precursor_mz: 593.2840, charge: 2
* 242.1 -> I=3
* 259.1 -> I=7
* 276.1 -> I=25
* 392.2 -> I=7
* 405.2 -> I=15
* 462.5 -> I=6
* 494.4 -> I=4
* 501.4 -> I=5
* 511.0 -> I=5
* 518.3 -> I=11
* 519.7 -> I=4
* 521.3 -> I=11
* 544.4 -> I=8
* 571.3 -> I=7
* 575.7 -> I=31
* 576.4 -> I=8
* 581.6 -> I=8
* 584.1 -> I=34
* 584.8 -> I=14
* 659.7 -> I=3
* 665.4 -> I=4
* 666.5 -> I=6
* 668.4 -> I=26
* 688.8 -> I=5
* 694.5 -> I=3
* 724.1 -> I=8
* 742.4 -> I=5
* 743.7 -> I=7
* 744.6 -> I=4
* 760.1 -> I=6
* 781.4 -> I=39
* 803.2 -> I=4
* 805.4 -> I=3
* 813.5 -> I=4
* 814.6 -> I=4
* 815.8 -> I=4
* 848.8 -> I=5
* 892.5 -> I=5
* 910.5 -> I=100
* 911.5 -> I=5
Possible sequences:
1. FQELFENMK 0.99
Modified residues: none
Formula: C54H80N12O16S
Calculated mass: 1184.5536 Da
Error: -0.1 ppm
Backbone bonds with an ion: 5 of 8
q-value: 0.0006
Protein: Uncharacterized protein (NWMN_2484, A0A0H3KJ09)
Organism: Staphylococcus aureus
Order not shown by the fragments: F1-Q2, N7-K9
Identified fragments: b2-NH3 259.1, b2 276.1, y3 392.2, b3 405.2, b4 518.3, y4 521.3, precursor-H2O²⁺ 584.1, b5 665.4, y5 668.4, y6 781.4, y7-H2O 892.5, y7 910.5, y7 isotope 911.5

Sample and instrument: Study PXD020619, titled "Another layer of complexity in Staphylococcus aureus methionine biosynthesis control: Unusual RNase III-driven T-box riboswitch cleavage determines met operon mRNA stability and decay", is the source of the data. The origin of the sample is Staphylococcus aureus subsp. aureus str. Newman. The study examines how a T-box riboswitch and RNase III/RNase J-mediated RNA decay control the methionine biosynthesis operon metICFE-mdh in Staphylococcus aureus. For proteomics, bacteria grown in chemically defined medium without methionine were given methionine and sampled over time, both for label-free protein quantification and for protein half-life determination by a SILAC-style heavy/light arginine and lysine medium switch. Conditions of this sample: strain: Newman; material: cells; medium: chemically defined medium without methionine; treatment: methionine addition after methionine deprivation; dose: 10 mM methionine. Protein cleavage by trypsin. Fragment masses are of low resolution, good to about 0.5 m/z.